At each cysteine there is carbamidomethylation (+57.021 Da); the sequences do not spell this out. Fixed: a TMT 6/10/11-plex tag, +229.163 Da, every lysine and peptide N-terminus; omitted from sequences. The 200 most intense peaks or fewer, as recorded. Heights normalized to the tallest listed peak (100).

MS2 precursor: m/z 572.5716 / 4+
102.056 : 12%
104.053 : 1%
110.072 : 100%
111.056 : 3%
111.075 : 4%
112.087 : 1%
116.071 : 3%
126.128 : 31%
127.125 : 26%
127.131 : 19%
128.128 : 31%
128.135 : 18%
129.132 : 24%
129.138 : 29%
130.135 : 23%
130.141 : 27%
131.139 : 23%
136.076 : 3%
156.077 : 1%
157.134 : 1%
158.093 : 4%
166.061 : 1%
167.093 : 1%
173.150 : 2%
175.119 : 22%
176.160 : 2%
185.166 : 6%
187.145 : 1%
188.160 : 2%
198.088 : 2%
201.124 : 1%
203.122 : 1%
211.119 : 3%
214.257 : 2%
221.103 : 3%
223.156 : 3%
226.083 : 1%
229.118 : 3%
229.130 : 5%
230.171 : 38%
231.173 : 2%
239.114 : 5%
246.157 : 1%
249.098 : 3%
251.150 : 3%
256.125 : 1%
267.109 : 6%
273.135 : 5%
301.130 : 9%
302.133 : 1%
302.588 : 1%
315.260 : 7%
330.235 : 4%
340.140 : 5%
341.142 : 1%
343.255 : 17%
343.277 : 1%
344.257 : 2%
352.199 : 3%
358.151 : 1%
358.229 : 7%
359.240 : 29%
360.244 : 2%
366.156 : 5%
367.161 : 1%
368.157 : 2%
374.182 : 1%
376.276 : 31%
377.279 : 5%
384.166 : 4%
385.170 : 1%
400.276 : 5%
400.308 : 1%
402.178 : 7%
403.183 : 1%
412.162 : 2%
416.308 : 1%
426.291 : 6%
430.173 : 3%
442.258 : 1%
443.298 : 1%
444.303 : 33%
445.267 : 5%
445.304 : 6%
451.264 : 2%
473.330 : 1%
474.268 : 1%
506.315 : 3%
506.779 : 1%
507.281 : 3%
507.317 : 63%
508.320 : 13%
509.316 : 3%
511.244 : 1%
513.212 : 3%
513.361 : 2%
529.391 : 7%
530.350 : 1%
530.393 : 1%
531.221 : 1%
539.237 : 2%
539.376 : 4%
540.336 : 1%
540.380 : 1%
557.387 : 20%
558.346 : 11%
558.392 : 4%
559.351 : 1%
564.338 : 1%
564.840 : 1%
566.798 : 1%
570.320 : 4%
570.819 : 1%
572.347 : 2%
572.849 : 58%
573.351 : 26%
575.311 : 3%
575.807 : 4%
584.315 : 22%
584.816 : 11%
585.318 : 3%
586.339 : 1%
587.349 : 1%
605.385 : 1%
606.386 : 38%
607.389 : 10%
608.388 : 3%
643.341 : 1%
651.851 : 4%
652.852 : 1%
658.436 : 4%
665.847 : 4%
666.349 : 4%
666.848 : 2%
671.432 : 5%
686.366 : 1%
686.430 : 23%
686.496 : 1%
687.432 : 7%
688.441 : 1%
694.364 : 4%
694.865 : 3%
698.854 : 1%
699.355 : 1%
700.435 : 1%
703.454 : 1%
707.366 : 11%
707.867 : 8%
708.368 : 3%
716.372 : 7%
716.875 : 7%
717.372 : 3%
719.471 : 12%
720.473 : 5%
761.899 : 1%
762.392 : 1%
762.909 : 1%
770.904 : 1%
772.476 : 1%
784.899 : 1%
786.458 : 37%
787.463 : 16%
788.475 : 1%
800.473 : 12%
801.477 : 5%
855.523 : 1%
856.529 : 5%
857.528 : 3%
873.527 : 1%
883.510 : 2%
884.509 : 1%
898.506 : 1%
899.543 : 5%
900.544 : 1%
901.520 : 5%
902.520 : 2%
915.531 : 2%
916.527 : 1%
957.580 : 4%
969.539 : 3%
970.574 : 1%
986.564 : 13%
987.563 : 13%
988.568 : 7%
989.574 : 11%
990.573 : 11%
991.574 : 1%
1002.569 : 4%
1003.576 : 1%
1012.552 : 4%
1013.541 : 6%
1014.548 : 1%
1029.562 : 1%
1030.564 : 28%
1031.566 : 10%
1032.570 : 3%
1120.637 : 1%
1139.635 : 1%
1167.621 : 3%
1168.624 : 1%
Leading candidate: ITIENTEHYTHLVMK (high)
Formula: C97[13C]8H169N23[15N]2O29S
Calculated mass: 2286.2448 Da
Bond coverage: 14 of 14
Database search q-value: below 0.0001
Order taken from the database: none
Interpreted peaks:
376.276: y1
507.317: y2
606.386: y3
719.471: y4
856.529: y5
957.580: y6
1120.637: y7
343.255: b1
444.303: b2
557.387: b3
686.430: b4
800.473: b5
901.520: b6
1030.564: b7
1167.621: b8
584.315: b8^2
665.847: b9^2
716.372: b10^2
784.899: b11^2
426.291: b2-H2O
539.376: b3-H2O
883.510: b6-H2O
1012.552: b7-H2O
1013.541: b7-NH3
575.311: b8-H2O^2
575.807: b8-NH3^2
707.366: b10-H2O^2
315.260: a1
416.308: a2
529.391: a3
658.436: a4
772.476: a5
873.527: a6
1002.569: a7
1139.635: a8
211.119: TH-CO internal
221.103: TH-H2O internal
223.156: HL-CO internal
239.114: TH internal
249.098: EH-H2O internal
251.150: HL internal
267.109: EH internal
273.135: HY-CO internal
301.130: HY internal
352.199: THL internal
368.157: TEH internal
384.166: HYT-H2O internal
402.178: HYT internal
412.162: EHY-H2O internal
430.173: EHY internal
451.264: THLV internal
531.221: TEHY internal
539.237: HYTH internal
102.056: E immonium
104.053: M immonium
110.072: H immonium
136.076: Y immonium
230.171: cleaved tag
126.128: tag reporter
127.125: tag reporter
127.131: tag reporter
128.128: tag reporter
128.135: tag reporter
129.132: tag reporter
129.138: tag reporter
130.135: tag reporter
130.141: tag reporter
131.139: tag reporter
111.075: H immonium isotope
231.173: cleaved tag isotope
302.133: HY internal isotope
344.257: b1 isotope
377.279: y1 isotope
385.170: HYT-H2O internal isotope
403.183: HYT internal isotope
445.304: b2 isotope
508.320: y2 isotope
530.393: a3 isotope
540.380: b3-H2O isotope
558.392: b3 isotope
584.816: b8^2 isotope
585.318: b8^2 2nd isotope
607.389: y3 isotope
608.388: y3 2nd isotope
666.349: b9^2 isotope
666.848: b9^2 2nd isotope
687.432: b4 isotope
688.441: b4 2nd isotope
707.867: b10-H2O^2 isotope
708.368: b10-H2O^2 2nd isotope
716.875: b10^2 isotope
717.372: b10^2 2nd isotope
720.473: y4 isotope
801.477: b5 isotope
857.528: y5 isotope
884.509: b6-H2O isotope
902.520: b6 isotope
1003.576: a7 isotope
1014.548: b7-NH3 isotope
1031.566: b7 isotope
1032.570: b7 2nd isotope
1168.624: b8 isotope
Probably co-isolated: QSLLDLAR (2+), giving y1 175.119, y2 246.157, y3 359.240, y4 474.268, b3 558.346, y5 587.349, b4 671.432, y6 700.435, b5 786.458, y7 787.463, b6 899.543, b7 970.574

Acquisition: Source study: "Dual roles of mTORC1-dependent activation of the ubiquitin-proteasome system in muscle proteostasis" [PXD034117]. Sample: Mus musculus. The sample: material: skeletal muscle. Cleavage enzyme: trypsin. Data acquired on Q Exactive HF.